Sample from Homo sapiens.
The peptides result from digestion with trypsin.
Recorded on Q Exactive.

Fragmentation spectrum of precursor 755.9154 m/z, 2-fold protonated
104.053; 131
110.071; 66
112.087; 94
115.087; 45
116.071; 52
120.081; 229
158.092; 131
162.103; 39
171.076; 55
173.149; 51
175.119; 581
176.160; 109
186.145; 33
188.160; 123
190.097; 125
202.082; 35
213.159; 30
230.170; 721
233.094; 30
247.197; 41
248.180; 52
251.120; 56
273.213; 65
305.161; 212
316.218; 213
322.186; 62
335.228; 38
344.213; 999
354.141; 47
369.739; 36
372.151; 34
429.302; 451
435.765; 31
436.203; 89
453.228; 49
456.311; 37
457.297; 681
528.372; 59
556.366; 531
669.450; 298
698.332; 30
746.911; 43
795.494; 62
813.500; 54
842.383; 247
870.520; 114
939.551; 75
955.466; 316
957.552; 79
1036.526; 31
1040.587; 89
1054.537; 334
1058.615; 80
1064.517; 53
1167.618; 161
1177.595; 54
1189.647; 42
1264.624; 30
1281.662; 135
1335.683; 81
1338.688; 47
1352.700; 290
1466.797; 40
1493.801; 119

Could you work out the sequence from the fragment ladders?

Since the precursor at m/z 755.9154 has charge 2+, its neutral mass is 1509.816 Da.

y series, C-terminal residue first, counted from water plus a proton (19.018):
y1 175.119: +156.101 = R
y2 322.186: +147.067 = F
y3 453.228: +131.042 = M
y? 698.332: +245.104 = a gap that this step does not resolve
y? 842.383: +144.051 = a gap that fits G + S (order open)
y? 955.466: +113.083 = L/I
y? 1054.537: +99.071 = V
y? 1167.618: +113.081 = L/I
The whole peptide (MH+) lies 343.21 above the last y ion, matching N with the terminal +229.16

From a start of one proton (1.007), the b ions read from the N-terminal end:
b1 344.213: +343.206 = N with the terminal +229.16
b2 457.297: +113.084 = L/I
b3 556.366: +99.069 = V
b4 669.450: +113.084 = L/I
b6 813.500: +144.050 = a gap that fits G + S (order open)
b7 870.520: +57.020 = G
b8 957.552: +87.032 = S
b10 1189.647: +232.095 = a gap that fits M + T (order open)
Last b -> MH+ - H2O (whole peptide): 303.17 = a gap that fits F + R (order open)

The complement of y 453.228 lies 101.05 from b 957.552: T

These steps get as far as [+229.1629]-NLVL[144.050]GSTMFR, leaving the gaps open. Read L as L or I.

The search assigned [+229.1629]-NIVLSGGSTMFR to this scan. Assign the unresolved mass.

Gap 144.050 -> SG (144.053)
The whole peptide comes to 1509.818 Da, against 1509.816 measured.

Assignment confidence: very high
Assignments:
- b1, 344.213
- whole tag, 230.170
- b2, 457.297
- y1, 175.119
- b3, 556.366
- a2, 429.302
- y10, 1054.537
- y9, 955.466
- b4, 669.450
- y8, 842.383
- F immonium, 120.081
- a1, 316.218
- y2-NH3, 305.161
- y11, 1167.618
- y1-NH3, 158.092
- M immonium, 104.053
- b7, 870.520
- R-NH3 immonium, 112.087
- y3-NH3, 436.203
- b9-H2O, 1040.587
- b8, 957.552
- b8-H2O, 939.551
- b6-H2O, 795.494
- y2, 322.186
- a3, 528.372
- b6, 813.500
- y3, 453.228
- p-H2O++, 746.911
- b10, 1189.647
- int. SGG, 202.082
- y10-H2O, 1036.526
- int. TM, 233.094
- int. IV, 213.159
- y6, 698.332